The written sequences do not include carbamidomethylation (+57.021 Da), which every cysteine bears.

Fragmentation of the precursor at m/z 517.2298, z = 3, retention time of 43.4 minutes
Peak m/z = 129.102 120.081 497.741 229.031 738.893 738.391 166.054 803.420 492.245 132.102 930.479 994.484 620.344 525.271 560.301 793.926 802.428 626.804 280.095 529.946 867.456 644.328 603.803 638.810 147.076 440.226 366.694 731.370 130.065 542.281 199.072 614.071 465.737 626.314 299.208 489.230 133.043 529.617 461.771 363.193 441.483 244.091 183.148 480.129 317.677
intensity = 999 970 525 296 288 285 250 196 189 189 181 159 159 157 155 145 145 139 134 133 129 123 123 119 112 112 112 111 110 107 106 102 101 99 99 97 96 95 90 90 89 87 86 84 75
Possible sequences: {"KRM[Oxidation]AGTAFDFENM[Oxidation]": "confident, 99%"}
Precursor error: -1.6 ppm | Intensity explained: 37% | Bonds covered: 6 of 12 | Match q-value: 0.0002 | Protein: Rab GDP dissociation inhibitor alpha (GDI1, P31150) | Protein positions: 422-434 | Neutral mass: 1548.668 Da | Residues whose order the peaks leave open: K1-G5, T6-A7, F10-E11
Ion assignments:
  120.081 Imm-F
  497.741 b9++
  166.054 y1
  930.479 b9-CH4SO
  994.484 b9
  560.301 b5
  626.804 b11-H2O++
  280.095 y2
  644.328 b6-NH3
  440.226 b8++
  366.694 b7++
  542.281 b5-H2O
  489.230 b9-NH3++

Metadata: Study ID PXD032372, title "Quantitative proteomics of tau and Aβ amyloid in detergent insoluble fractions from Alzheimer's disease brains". Taxon: Homo sapiens. Recorded for this sample: material: frontal cortex; clinical group: Alzheimer's disease. The protease used was Lys-N. MS2 spectra: HCD, acquired on Orbitrap Eclipse.